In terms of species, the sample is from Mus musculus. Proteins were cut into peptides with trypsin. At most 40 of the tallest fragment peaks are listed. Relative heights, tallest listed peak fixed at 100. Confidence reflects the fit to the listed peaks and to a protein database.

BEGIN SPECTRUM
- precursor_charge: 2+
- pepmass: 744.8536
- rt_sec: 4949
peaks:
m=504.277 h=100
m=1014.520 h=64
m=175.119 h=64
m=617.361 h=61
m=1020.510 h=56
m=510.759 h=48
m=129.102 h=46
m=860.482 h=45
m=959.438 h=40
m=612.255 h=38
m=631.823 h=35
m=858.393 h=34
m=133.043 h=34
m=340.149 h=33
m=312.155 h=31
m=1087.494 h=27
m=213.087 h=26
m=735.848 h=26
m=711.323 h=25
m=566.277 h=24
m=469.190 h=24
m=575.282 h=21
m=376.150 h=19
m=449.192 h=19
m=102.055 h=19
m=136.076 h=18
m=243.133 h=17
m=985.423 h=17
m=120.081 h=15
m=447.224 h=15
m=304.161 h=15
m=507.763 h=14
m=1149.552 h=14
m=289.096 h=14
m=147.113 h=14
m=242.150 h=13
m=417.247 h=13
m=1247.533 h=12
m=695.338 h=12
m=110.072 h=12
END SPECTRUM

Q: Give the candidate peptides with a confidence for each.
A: [Gln->pyro-Glu]-QDLEC[Carbamidomethyl]DKISLER (prob. 99%)

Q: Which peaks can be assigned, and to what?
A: y1 = 175.119, y2 = 304.161, y3 = 417.247, y4 = 504.277, y5 = 617.361, y7 = 860.482, y8 = 1020.510, y8++ = 510.759, y9 = 1149.552, y9++ = 575.282, y10++ = 631.823, b3 = 340.149, b4 = 469.190, b8 = 985.423, y9-H2O++ = 566.277, a3 = 312.155, parent-H2O++ = 735.848, LE internal = 243.133, immonium E = 102.055, immonium C(cam) = 133.043

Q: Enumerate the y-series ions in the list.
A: y1, y2, y3, y4, y5, y7, y8, y9 and y10.